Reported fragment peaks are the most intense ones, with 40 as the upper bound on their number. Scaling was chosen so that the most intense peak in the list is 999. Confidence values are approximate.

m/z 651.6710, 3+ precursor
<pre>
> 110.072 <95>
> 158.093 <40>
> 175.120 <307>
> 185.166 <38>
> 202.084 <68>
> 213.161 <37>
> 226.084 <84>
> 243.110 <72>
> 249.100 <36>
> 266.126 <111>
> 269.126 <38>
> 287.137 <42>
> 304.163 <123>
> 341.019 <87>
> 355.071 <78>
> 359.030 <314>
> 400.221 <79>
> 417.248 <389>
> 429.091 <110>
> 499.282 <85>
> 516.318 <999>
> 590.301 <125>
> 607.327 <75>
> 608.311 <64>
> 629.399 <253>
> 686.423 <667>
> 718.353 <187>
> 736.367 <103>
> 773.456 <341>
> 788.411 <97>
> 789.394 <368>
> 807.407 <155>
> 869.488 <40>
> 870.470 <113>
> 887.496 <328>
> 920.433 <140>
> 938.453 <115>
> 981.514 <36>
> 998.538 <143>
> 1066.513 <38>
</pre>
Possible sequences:
  ENLLHQ[+0.9840]AMQNSGIVLER, fair, 70%
  EN[+0.9840]LLHQAMQNSGIVLER, speculative, 25%
Protein: Transcription factor E4F1 (E4F1, Q66K89)
Observed mass: 1951.991 Da
Explained peaks for the first candidate: 516.318 y4+; 686.423 y6+; 417.248 y3+; 789.394 b7-H2O+; 773.456 y7+; 887.496 y8+; 175.120 y1+; 629.399 y5+; 718.353 b6-H2O+; 807.407 b7+; 998.538 y9-NH3+; 920.433 b8-H2O+; 590.301 b5-NH3+; 304.163 y2+; 938.453 b8+; 870.470 y8-NH3+; 736.367 b6+; 110.072 imm. H; 226.084 b2-H2O+; 400.221 y3-NH3+; 607.327 b5+; 243.110 internal-QN; 202.084 internal-NS; 287.137 y2-NH3+; 869.488 y8-H2O+; 158.093 y1-NH3+; 185.166 internal-IV-CO; 1066.513 b9+; 213.161 internal-IV

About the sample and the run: organism=Homo sapiens. The peptides come from proteins digested with trypsin. The method of fragmentation was HCD.